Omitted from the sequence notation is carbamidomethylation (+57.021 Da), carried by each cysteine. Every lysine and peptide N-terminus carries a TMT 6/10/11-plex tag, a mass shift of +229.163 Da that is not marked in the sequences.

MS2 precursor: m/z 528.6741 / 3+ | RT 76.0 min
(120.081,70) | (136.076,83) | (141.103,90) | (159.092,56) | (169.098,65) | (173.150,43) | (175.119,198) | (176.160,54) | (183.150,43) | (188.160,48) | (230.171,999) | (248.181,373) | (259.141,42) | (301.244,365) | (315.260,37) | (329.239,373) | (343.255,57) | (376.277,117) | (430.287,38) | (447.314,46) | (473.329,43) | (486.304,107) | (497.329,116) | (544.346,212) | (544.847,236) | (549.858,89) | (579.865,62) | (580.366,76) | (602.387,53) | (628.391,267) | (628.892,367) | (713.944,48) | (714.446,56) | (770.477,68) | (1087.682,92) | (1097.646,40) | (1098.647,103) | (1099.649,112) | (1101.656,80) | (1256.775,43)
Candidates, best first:
  VPAPFKPITR, 99%
Modifications: only the fixed ones
Molecular formula: C70[13C]8H128N16[15N]2O16
Monoisotopic mass: 1582.9965 Da
Cleavages seen: 5 of 9
Taxon: Mus musculus
Stretches of unproven order: P4-K6, P7-T9
Assignments:
230.171 → cleaved tag
329.239 → b1+
628.892 → y9++ iso1
301.244 → a1+
628.391 → y9++
544.847 → y7++ iso1
544.346 → y7++
175.119 → y1+
497.329 → b3+
486.304 → y4+
1087.682 → y7+
549.858 → b6++
580.366 → y8++ iso1
120.081 → immonium F
770.477 → internal PAPFK
579.865 → y8++
602.387 → internal PFK
259.141 → y2-NH3+

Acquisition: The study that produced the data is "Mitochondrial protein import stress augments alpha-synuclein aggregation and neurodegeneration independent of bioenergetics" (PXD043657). Sampled organism(s): Mus musculus. Mouse model of Parkinson disease expressing A53T alpha-synuclein was compared with the same model carrying a mild mitochondrial protein import clogger (Ant1 mutant). Detergent-insoluble fractions of spinal cord were analysed by TMT proteomics to find co-aggregating mitochondrial proteins. Sample details: material: spinal cord, Triton X-100 insoluble fraction; extract: 0.5% Triton X-100 insoluble fraction. The digesting enzyme was trypsin. For these measurements the instrument was Orbitrap Fusion Lumos.